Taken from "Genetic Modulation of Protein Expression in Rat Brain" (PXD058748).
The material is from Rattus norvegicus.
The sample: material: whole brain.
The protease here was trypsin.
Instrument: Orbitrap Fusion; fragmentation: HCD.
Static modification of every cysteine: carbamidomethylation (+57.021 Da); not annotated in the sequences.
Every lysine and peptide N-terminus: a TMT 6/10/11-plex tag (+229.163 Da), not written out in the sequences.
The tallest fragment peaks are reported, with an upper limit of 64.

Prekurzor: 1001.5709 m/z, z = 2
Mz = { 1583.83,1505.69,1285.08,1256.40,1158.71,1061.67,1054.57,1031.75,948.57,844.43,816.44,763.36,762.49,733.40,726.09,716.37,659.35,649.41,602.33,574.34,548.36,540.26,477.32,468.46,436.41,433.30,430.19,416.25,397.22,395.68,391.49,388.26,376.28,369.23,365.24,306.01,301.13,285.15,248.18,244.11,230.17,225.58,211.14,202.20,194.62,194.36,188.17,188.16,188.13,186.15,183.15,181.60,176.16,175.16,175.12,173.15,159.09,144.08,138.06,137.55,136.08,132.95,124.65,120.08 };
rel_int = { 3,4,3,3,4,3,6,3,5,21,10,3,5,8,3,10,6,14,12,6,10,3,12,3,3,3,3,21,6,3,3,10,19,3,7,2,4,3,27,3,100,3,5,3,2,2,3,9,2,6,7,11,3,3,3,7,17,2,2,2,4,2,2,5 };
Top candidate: WWGGQPLWITATK
P(correct): 99%
Chemical formula: C92[13C]8H146N20[15N]2O21 | Monoisotopic mass: 2001.1242 Da | Mass error: +1.5 ppm | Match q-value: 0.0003 | Protein: Autotaxin (Enpp2, Q64610) | Taxon: Rattus norvegicus
Peak annotations:
m/z 159.09: imm. W
m/z 230.17: intact tag
m/z 301.13: int. WGG
m/z 376.28: y(1)
m/z 388.26: a(1)
m/z 397.22: int. PLW
m/z 416.25: b(1)
m/z 477.32: y(2)
m/z 548.36: y(3)
m/z 574.34: a(2)
m/z 602.33: b(2)
m/z 649.41: y(4)
m/z 659.35: b(3)
m/z 716.37: b(4)
m/z 762.49: y(5)
m/z 816.44: a(5)
m/z 844.43: b(5)
m/z 948.57: y(6)
m/z 1054.57: b(7)
m/z 1158.71: y(8)